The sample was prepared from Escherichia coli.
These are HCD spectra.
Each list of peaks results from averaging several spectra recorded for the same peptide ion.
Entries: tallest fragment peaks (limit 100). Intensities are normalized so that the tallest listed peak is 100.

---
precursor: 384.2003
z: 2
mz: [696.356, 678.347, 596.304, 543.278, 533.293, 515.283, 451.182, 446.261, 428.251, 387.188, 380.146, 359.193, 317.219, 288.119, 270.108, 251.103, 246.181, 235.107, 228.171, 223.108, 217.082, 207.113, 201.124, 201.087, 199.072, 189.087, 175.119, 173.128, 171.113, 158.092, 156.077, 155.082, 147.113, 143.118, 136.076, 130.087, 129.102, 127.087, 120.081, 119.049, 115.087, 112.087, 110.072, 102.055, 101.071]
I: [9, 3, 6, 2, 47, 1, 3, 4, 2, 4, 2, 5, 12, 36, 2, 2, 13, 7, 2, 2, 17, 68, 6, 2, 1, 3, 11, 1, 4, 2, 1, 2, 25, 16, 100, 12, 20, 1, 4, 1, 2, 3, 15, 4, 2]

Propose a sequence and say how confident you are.
AYSEAVK
Assignment confidence: high, 99%

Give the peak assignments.
Imm-Y = 136.076, a2 = 207.113, y5 = 533.293, int(SEA) = 288.119, y1 = 147.113, y1-H2O = 129.102, int(SE) = 217.082, int(AV-CO) = 143.118, y2 = 246.181, y3 = 317.219, y1-NH3 = 130.087, y6 = 696.356, b2 = 235.107, int(SEAV) = 387.188, y4 = 446.261, int(AV) = 171.113, Imm-E = 102.055, b4 = 451.182, int(SE-CO) = 189.087, y6-H2O = 678.347, int(YS) = 251.103, int(YSE) = 380.146, int(EA) = 201.087, int(SEA-H2O) = 270.108, int(YS-CO) = 223.108, y2-H2O = 228.171, y4-H2O = 428.251, int(SE-H2O) = 199.072, y5-H2O = 515.283